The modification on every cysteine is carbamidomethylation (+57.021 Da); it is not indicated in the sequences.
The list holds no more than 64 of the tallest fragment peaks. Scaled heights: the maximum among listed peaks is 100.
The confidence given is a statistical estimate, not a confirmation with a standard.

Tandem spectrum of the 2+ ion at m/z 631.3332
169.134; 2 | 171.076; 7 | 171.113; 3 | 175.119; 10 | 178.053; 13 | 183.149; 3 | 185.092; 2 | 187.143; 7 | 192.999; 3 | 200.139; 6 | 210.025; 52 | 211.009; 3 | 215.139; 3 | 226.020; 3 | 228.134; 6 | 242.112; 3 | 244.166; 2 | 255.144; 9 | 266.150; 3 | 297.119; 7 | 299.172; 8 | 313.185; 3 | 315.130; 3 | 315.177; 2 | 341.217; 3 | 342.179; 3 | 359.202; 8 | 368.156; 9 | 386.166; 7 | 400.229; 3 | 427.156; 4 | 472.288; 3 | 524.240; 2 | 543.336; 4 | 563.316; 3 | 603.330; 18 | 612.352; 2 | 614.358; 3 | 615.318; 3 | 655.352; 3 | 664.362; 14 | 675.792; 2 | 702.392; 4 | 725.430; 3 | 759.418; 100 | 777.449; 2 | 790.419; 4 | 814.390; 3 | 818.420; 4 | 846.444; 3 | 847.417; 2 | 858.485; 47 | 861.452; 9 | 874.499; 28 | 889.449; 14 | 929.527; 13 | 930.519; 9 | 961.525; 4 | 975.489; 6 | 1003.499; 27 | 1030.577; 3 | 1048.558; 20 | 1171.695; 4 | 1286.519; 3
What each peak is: 175.12 -> y1; 359.20 -> y3; 472.29 -> y4; 603.33 -> y5; 702.39 -> y6; 759.42 -> y7; 858.49 -> y8; 929.53 -> y9; 1030.58 -> y10; 255.14 -> y2-NH3; 342.18 -> y3-NH3; 315.13 -> b4-H2O; 386.17 -> b5-H2O; 228.13 -> int. AVG
Top hit: SGSTAVGVMISPR [confident, 99%]
Modified residues: none
Calculated mass: 1260.6496 Da
Precursor mass error: +1.8 ppm
Intensity explained: 41%
Precursor neutral mass: 1260.652 Da
Stretches of unproven order: S1-S3, S11-P12

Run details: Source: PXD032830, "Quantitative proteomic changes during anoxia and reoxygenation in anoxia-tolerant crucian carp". Sample details: organism: Carassius carassius. Proteins were cut into peptides with trypsin. Measurements were performed with Q Exactive as the instrument.